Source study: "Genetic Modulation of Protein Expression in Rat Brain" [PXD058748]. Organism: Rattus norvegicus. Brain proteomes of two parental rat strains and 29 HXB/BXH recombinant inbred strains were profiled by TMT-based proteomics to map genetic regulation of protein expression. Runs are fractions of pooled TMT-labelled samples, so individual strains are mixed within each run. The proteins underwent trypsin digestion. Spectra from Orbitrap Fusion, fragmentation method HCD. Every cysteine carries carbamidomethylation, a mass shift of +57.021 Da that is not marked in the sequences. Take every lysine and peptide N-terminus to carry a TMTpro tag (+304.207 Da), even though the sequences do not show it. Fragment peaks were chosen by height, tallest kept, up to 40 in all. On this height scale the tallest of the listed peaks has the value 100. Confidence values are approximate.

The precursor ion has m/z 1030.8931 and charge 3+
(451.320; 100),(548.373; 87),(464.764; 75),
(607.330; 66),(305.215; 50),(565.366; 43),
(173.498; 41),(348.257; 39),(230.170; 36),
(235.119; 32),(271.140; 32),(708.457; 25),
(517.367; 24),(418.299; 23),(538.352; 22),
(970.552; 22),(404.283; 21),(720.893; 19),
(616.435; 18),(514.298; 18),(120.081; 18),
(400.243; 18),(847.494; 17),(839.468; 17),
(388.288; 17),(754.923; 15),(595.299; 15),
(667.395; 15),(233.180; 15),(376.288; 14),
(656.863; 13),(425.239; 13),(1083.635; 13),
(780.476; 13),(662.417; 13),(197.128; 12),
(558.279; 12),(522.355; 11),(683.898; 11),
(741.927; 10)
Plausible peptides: {"LFPHEVADVQPVLDMFTGQNPK": 0.99}
Modified residues: only the fixed ones; Theoretical neutral mass: 3089.6505 Da; Precursor mass error: +2.2 ppm; Observed mass: 3089.657 Da
Assignments:
mz,ion
451.320,y1
548.373,y2
847.494,y5
418.299,b1
565.366,b2
662.417,b3
400.243,b4 2+
464.764,b5 2+
514.298,b6 2+
607.330,b8 2+
656.863,b9 2+
720.893,b10 2+
197.128,internal PV
235.119,internal PH
425.239,internal PVLD
120.081,immonium F
305.215,intact tag